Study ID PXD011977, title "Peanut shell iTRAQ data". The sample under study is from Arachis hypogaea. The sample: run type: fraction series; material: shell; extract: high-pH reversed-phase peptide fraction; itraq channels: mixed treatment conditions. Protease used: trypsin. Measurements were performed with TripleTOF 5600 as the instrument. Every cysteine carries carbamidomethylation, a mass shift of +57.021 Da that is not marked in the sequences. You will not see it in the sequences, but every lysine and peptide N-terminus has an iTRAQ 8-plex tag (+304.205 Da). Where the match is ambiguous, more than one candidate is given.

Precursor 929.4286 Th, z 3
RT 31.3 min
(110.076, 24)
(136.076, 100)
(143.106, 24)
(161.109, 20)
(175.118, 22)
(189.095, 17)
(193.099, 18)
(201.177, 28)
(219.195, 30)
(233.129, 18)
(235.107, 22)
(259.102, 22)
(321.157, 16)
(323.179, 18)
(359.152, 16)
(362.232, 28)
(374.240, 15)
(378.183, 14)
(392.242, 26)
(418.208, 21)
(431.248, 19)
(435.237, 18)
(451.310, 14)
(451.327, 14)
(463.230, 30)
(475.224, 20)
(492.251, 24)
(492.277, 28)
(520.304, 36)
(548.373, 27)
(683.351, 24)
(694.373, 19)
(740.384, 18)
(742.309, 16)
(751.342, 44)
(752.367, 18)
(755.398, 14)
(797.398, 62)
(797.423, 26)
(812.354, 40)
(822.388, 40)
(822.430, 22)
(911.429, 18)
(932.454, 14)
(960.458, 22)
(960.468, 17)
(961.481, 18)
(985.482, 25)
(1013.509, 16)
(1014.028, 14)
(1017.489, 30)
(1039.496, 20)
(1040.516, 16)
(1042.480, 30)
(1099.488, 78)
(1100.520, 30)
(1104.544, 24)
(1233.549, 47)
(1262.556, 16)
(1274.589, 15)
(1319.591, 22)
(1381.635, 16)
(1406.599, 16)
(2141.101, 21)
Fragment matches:
136.076 imm Y
175.118 y1
235.107 int AY
321.157 y2-NH3
392.242 b1
418.208 y3-NH3
431.248 b2-H2O
435.237 y3
475.224 y4-NH3
492.251 y4
520.304 b3
683.351 b4
740.384 b5
751.342 y7
797.398 b6
822.388 y8
960.468 b7
1017.489 b8
1042.480 y10
1099.488 y11
1104.544 b9
1233.549 b10
1262.556 y12
1319.591 y13
1406.599 y14
Proposed sequence: SGAYGGYGSEFSGYGGYAGAMGPYR
Estimated confidence: very strong
Other possibilities: none
Mods: only the fixed ones; Formula: C118[13C]7H172N31[15N]O39S; Calculated mass: 2785.2385 Da; Precursor mass error: +9.1 ppm; Matched intensity: 50%; Observed mass: 2785.264 Da